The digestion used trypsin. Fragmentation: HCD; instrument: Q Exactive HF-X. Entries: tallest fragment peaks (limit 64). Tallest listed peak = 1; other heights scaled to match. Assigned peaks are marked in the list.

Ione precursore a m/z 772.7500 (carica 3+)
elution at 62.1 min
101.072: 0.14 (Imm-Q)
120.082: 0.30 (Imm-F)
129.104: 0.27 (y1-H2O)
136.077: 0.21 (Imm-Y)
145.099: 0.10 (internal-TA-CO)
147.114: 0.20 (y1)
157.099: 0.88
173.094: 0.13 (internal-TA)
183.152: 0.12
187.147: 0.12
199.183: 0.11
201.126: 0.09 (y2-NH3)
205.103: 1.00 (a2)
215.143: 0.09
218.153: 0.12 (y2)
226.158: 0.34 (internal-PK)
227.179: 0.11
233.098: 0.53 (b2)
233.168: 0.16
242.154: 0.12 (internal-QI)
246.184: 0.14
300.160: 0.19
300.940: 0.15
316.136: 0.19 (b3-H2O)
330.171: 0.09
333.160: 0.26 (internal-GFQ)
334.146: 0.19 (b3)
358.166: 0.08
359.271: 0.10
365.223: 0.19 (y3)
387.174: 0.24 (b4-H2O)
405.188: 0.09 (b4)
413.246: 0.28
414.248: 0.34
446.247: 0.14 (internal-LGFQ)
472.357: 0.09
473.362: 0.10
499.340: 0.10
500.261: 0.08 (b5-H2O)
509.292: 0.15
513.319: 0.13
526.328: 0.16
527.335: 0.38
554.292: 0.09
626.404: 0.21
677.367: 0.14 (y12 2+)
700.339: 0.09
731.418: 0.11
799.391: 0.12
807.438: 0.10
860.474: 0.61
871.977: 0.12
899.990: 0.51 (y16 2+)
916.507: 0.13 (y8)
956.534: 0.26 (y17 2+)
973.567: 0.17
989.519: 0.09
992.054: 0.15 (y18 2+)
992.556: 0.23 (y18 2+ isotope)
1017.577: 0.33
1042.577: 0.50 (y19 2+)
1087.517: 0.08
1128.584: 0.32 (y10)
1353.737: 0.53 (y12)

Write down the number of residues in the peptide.
21 residues long.

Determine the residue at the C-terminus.
K = lysine.

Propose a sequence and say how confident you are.
TMTALGFQIPKPDGAFYIFAK
Confidence: near certain

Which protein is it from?
Aminotransferase (KII88_07365, A0AB35G112, Leuconostoc gelidum), residues 312 to 332; it is shared, with other genes numbering 2.

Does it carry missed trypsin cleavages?
None present.